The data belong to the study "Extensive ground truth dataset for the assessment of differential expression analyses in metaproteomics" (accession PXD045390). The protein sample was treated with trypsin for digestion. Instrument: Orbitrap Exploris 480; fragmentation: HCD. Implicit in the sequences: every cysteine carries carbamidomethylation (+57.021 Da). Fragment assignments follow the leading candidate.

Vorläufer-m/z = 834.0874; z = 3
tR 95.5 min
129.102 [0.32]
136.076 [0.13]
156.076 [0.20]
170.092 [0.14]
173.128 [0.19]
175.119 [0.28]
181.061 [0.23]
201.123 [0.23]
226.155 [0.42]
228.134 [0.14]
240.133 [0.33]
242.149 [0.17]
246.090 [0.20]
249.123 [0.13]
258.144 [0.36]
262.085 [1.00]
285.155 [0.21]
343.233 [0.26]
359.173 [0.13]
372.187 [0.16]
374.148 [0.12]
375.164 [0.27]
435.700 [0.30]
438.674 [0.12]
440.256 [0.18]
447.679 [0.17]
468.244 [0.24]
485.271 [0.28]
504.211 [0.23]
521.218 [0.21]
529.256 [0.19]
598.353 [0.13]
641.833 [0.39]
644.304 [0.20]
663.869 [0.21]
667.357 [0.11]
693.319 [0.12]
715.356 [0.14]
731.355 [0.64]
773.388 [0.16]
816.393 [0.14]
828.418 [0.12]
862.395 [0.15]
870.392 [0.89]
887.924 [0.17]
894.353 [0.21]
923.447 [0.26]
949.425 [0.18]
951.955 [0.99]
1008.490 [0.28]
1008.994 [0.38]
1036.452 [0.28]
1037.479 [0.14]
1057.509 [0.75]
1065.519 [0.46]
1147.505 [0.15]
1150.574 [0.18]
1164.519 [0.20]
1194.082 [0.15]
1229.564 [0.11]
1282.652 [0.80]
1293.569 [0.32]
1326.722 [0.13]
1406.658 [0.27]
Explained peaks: y1 (175.119), y10 (1057.509), y10++ (529.256), y12 (1282.652), y12++ (641.833), y16++ (887.924), y17++ (923.447), y18++ (951.955), y19++ (1008.490), y20++ (1065.519), y22++ (1150.574), y23++ (1194.082), b2 (201.123), b3 (258.144), b5 (485.271), b6 (598.353), b3-H2O (240.133), b5-NH3 (468.244), a2 (173.128), p-NH3+++ (828.418), int(LGA) (242.149), int(GLN) (285.155), int(SGLN) (372.187), imm(Y) (136.076), y19++ isotope (1008.994)
Proposed sequence: ISGLNLGADDYVPKPCSPGELAAR [90%]
Chemical formula: C108H174N30O36S; Error: -1.0 ppm; Cleavages seen: 11 of 23; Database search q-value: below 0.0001; Observed mass: 2499.240 Da; Residues whose order the peaks leave open: D9-V12, P13-K14, P15-A23
Likely also present: NM[+15.9949]IEQSSMPIFM[+15.9949]AH [z=2] - y1 (156.076), b2 (262.085), y3 (374.148), b4 (504.211), y4 (521.218), y6 (731.355), y7 (862.395), y8 (949.425), y9 (1036.452), b10 (1147.505), y10 (1164.519)